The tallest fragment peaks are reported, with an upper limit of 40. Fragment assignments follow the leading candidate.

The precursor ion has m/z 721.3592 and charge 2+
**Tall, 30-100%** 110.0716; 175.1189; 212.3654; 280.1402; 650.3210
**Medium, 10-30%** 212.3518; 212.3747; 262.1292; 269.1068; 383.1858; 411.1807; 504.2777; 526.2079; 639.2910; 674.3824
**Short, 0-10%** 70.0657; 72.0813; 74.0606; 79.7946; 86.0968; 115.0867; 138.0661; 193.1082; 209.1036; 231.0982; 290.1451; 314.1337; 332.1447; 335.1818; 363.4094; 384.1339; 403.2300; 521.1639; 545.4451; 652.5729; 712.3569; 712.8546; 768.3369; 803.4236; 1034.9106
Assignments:
ion	m/z
Imm-T	74.0606
Imm-L/I	86.0968
Imm-H	110.0716
a2+	115.0867
y1+	175.1189
int AH	209.1036
b3-H2O+	262.1292
int HM	269.1068
b3+	280.1402
y2+	290.1451
a4+	383.1858
int HMD	384.1339
y3+	403.2300
b4+	411.1807
y4+	504.2777
b5+	526.2079
b6+	639.2910
y11++	650.3210
y6+	674.3824
precursor-H2O++	712.3569
b7+	768.3369
y7+	803.4236
Candidates, best first:
* AAHMDLEGLTLDR - high
Chemical formula: C60H100N18O21S | Monoisotopic mass: 1440.7031 Da | Share of listed intensity explained: 74% | Cleavages seen: 10 of 12 | Protein match: Argininosuccinate synthase (CNAG_00930, J9VRF4)

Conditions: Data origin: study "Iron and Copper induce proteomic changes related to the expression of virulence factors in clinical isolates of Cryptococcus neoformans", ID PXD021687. Taxon: Cryptococcus neoformans VNI. Recorded for this sample: strain: clinical isolate 2807 (VNI); material: cytoplasmic protein extract of yeast cells; medium: minimal medium. Enzymatic digestion was performed using trypsin. The instrument used was Q Exactive HF.